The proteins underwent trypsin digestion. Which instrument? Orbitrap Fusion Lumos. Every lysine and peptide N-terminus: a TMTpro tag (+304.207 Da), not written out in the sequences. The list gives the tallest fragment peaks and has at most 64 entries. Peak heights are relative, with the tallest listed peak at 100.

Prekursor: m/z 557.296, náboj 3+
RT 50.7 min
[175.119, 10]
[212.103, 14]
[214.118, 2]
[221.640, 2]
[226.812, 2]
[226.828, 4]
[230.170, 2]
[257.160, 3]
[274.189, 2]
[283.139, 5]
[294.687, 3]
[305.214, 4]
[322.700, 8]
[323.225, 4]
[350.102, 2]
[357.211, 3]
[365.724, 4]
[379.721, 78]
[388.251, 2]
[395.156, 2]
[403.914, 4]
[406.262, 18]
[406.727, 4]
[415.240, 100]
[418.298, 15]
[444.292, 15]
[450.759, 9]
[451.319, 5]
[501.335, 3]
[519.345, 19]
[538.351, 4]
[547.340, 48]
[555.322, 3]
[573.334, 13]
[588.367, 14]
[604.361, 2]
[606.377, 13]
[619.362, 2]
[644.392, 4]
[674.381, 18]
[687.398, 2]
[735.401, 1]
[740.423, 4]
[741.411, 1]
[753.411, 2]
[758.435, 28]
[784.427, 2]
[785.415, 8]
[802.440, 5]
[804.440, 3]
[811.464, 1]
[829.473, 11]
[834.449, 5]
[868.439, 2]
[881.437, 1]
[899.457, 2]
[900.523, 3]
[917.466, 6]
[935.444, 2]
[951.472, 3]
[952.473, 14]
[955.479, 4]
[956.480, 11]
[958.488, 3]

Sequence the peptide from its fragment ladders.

The precursor appears at m/z 557.296 with charge 3+; its neutral mass is 1668.866 Da.

y ions in order from the C-terminus, measured from water plus a proton (19.018):
y1 175.119: +156.101 = R
y2 274.189: +99.070 = V
y4 444.292: +170.103 = possibly A + V, or G + L/I (order not shown)
y5 573.334: +129.042 = E
y6 674.381: +101.047 = T
y7 802.440: +128.059 = Q
y8 917.466: +115.026 = D
Step from the last y ion to MH+: 752.41 = unidentified residues

b ions in order from the N-terminus, measured from a proton (1.007):
b1 406.262: +405.255 = T with the terminal +304.21
b2 519.345: +113.083 = L/I
b3 606.377: +87.032 = S
b4 753.411: +147.034 = M(+15.99)
b5 868.439: +115.028 = D

These steps get as far as TLSM[Oxidation]DQTE[170.103 Da]VR, leaving the gaps open. Each L may be isoleucine.

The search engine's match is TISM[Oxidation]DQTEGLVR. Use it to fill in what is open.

GL weighs 170.106, for the gap of 170.103.
The peptide's calculated mass is 1668.868 Da.

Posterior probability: 0.99
Fragment ions:
b2: 519.345
b1: 406.262
y6: 674.381
y4: 444.292
b3-H2O: 588.367
y5: 573.334
b3: 606.377
y1: 175.119
y7-NH3: 785.415
y8: 917.466
y7: 802.440
tag ion: 305.214
y2-NH3: 257.160
b2-H2O: 501.335
b5-CH4SO: 804.440
y5-H2O: 555.322
b4: 753.411
b5: 868.439
SM[Oxidation]D internal: 350.102
y2: 274.189
y8-H2O: 899.457
y7-H2O: 784.427
b4-H2O: 735.401